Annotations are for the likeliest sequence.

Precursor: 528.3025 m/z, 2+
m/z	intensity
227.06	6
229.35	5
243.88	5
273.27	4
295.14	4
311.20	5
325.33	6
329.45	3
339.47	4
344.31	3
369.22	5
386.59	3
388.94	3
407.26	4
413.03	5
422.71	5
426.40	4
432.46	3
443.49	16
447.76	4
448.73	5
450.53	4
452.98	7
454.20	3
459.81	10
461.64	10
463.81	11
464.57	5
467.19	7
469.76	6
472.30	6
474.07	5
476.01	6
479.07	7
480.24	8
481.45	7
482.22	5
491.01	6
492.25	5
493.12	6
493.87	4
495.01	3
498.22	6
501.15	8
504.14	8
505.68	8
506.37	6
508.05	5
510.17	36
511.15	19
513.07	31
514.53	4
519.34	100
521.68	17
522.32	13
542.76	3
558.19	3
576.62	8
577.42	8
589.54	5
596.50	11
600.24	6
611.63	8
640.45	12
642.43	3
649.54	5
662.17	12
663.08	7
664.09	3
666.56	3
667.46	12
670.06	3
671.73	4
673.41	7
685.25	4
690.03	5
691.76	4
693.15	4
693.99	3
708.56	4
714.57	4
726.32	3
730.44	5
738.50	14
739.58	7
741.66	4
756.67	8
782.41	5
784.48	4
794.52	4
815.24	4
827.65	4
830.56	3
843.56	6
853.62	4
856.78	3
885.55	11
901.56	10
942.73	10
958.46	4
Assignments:
519.34 precursor-H2O++
443.49 y8++
738.50 y7
667.46 y6
885.55 y8
596.50 y5
901.56 b9
942.73 y9
739.58 y7 M+1
830.56 b8
Peptide call: IGFAAEQLAK[+8.0142], probability 99%
Modified residues: a heavy SILAC label on K10 | Molecular formula: C42[13C]6H78N10[15N]2O14 | Calculated mass: 1054.5902 Da | Mass error: +0.2 ppm | Share of listed intensity explained: 26% | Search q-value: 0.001 | Protein match: Dolichyl-diphosphooligosaccharide--protein glycosyltransferase subunit TUSC3 (Tusc3, Q8BTV1) | Residues: 171-180 | Observed mass: 1054.590 Da | Residues the ladder does not order: E6-L8

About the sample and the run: Organism: Mus musculus. Recorded for this sample: strain: MIN6; material: cell lysate; treatment: RNA pull-down; bait: Pax6os1 (heavy) mixed with Slc16a1 3' UTR control (light). The enzyme used for digestion was trypsin. Acquisition details: instrument Orbitrap Fusion, fragmentation CID. Fragment masses are of low resolution, good to about 0.5 m/z.